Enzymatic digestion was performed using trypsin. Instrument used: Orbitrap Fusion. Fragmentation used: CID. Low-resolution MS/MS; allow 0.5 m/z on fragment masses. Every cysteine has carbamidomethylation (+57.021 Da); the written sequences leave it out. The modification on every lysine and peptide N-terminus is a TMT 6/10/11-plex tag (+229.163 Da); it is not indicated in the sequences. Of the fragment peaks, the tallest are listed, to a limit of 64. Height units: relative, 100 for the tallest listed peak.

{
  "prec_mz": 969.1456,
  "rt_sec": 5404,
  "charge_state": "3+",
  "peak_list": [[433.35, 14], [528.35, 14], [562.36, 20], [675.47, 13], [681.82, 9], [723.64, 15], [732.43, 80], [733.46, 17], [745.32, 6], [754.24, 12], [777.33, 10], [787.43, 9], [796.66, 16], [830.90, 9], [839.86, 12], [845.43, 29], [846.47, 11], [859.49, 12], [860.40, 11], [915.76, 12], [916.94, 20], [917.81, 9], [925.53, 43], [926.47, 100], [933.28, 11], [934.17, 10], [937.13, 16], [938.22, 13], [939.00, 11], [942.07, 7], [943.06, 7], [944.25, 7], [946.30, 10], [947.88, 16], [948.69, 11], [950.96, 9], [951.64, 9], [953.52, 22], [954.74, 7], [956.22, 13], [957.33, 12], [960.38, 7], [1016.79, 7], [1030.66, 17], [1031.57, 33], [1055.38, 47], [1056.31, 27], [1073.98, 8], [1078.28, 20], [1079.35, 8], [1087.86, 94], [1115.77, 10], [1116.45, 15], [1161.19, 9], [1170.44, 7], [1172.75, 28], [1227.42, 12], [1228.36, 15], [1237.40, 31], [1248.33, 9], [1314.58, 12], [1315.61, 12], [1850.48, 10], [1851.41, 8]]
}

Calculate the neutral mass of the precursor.
2904.415 Da. Working: subtract the proton mass 1.00728 from the m/z, then multiply by 3.

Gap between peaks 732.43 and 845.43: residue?
The difference is 113.00, which corresponds to leucine or isoleucine (L/I), residue mass 113.08.

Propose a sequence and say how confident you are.
* HGSGADSDYENTQSGDPLLGLEGK (secure, 99%)

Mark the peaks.
1087.86 is b19++ | 732.43 is y5 | 1055.38 is y8 | 925.53 is b16++ | 1237.40 is b22++ | 845.43 is y6 | 1172.75 is b21++ | 1056.31 is y8 iso1 | 562.36 is y3 | 916.94 is b16-H2O++ | 733.46 is y5 iso1 | 796.66 is b13++ | 1116.45 is b20++ | 433.35 is y2 | 528.35 is y8++ | 956.22 is b8 | 675.47 is y4 | 839.86 is b14++ | 859.49 is b15-H2O++ | 754.24 is b6 | 1314.58 is y11 | 1227.42 is y10 | 846.47 is y6 iso1 | 787.43 is b13-H2O++ | 681.82 is b11++ | 830.90 is b14-H2O++ | 1248.33 is b10 | 1170.44 is y9

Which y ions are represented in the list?
y2, y3, y4, y5, y6, y8, y9, y10 and y11.

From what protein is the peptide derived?
ARF GTPase-activating protein GIT1 (GIT1, Q9Y2X7), residues 590 to 613.

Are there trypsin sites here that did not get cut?
No site was missed.